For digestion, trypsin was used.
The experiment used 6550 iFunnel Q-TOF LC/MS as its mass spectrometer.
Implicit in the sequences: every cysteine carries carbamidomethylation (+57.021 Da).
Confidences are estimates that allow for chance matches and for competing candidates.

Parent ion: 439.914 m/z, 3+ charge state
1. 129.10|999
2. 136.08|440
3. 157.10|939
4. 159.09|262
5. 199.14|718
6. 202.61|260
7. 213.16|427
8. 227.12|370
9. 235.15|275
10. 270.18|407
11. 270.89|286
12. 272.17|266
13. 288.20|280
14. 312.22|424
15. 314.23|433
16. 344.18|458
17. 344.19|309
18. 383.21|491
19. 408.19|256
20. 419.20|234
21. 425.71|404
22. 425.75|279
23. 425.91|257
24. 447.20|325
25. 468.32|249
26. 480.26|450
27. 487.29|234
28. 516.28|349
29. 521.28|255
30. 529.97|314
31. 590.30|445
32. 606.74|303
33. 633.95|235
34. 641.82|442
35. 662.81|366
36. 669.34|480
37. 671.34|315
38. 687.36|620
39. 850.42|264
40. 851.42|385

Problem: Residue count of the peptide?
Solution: Length: 10 residues.

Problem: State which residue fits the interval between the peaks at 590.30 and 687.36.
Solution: For a gap of 97.06, the match is proline (P), with residue mass 97.05.

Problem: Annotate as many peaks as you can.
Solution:
  202.61 y3^2 +TQR
  590.30 y4 +W
  687.36 y5 +P
  344.18 y5^2
  850.42 y6 +Y
  425.71 y6^2
  157.10 b1 +[+43.0058]-L
  270.18 b2 +L
  468.32 b4 +VV
  669.34 y5-18
  129.10 a1
  199.14 VV internal
  213.16 LV internal
  447.20 YPW internal
  136.08 imm. Y
  159.09 imm. W

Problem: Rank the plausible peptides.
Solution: [+43.0058]-LLVVYPWTQR
Posterior probability: 85%